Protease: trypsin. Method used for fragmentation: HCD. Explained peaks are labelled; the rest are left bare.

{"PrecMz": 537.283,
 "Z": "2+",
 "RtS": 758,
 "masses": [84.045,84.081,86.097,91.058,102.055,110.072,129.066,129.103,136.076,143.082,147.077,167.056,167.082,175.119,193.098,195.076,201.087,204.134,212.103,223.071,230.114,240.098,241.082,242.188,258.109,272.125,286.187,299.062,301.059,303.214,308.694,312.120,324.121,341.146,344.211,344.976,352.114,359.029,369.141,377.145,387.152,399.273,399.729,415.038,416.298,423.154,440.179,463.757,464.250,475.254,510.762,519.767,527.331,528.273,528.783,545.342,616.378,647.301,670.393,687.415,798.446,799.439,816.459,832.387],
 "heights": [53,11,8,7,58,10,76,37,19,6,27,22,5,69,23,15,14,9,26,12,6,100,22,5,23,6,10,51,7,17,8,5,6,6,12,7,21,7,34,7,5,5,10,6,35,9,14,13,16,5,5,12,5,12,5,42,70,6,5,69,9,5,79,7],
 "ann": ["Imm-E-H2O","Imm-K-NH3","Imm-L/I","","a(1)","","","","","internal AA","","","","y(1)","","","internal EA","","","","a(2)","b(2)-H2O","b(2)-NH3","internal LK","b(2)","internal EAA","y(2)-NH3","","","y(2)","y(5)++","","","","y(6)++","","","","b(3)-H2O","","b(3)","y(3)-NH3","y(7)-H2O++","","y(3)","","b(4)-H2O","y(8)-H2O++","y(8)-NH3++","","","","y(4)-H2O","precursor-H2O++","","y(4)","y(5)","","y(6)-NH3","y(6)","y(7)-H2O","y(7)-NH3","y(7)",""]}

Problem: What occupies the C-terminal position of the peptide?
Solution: R (arginine).

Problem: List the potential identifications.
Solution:
1) EQEAAELKR | 99%